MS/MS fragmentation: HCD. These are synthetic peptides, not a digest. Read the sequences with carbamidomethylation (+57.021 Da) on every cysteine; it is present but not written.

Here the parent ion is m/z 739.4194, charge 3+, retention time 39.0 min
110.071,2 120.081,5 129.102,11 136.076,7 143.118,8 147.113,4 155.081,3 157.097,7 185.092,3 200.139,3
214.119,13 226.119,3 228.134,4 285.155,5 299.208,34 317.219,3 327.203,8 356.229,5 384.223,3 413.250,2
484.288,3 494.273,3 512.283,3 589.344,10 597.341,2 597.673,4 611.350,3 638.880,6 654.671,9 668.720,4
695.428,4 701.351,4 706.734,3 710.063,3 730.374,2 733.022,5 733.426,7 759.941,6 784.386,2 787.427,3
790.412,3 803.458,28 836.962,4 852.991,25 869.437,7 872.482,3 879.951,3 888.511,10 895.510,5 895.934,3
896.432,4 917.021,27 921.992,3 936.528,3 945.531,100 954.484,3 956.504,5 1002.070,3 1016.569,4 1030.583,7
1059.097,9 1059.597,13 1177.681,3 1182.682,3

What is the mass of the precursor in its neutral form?
It comes to 2215.236 Da, via (m/z − 1.00728) × 3.

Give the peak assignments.
147.113: y1; 317.219: y3; 1177.681: y12; 589.344: y12++; 638.880: y13++; 759.941: y15++; 803.458: y16++; 852.991: y17++; 888.511: y18++; 917.021: y19++; 945.531: y20++; 1002.070: y21++; 1030.583: y22++; 1059.097: y23++; 157.097: b2; 214.119: b3; 327.203: b4; 384.223: b5; 512.283: b7; 611.350: b8; 200.139: y2-H2O; 299.208: y3-H2O; 936.528: y20-H2O++; 494.273: b7-H2O; 129.102: a2; 356.229: a5; 484.288: a7; 228.134: int(GGI); 285.155: int(GGIG); 110.071: Imm-H; 1059.597: y23++ isotope

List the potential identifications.
VGGIGGAVSELVPRSVGAGHVVAK, 99%